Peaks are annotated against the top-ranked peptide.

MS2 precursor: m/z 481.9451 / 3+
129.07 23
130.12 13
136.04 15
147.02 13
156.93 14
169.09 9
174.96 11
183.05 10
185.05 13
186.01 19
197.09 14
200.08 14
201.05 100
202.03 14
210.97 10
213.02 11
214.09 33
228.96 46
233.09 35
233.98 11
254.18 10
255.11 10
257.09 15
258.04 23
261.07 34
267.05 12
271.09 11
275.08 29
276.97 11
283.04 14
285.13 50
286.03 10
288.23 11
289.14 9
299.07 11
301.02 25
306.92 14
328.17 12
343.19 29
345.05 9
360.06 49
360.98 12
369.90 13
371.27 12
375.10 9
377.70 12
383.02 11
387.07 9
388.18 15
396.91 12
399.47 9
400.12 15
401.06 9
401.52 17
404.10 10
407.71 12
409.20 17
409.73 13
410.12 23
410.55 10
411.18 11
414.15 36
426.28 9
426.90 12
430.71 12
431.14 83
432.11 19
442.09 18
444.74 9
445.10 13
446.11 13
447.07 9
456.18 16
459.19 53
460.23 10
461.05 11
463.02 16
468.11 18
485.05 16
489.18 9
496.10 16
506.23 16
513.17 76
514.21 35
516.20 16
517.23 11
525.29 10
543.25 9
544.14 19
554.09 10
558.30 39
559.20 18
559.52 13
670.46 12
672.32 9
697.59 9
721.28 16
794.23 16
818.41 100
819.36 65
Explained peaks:
136.04,Y immonium
147.02,y1
201.05,a2
228.96,b2
257.09,y2-H2O or b5²⁺
258.04,y2-NH3
275.08,y2
328.17,b3
388.18,y3
409.73,y7²⁺
442.09,b4
459.19,y4
460.23,y4 isotope
513.17,b5
514.21,b5 isotope
558.30,y5
559.20,y5 isotope
721.28,y6
818.41,y7
819.36,y7 isotope
Assignment: DIVNAIPYVAIQK
Confidence: confident, 99%
Elemental formula: C67H110N16O19
Share of listed intensity explained: 36%
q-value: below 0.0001
Taxon: Trichodesmium erythraeum
Measured neutral mass: 1442.813 Da
Order not fixed by the main ion series: D1-I2

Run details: Origin (species): Trichodesmium erythraeum IMS101. Conditions of this sample: strain: IMS101. The sample was digested using trypsin. These spectra were measured on Orbitrap Fusion. Fragment tolerance: 0.5 m/z.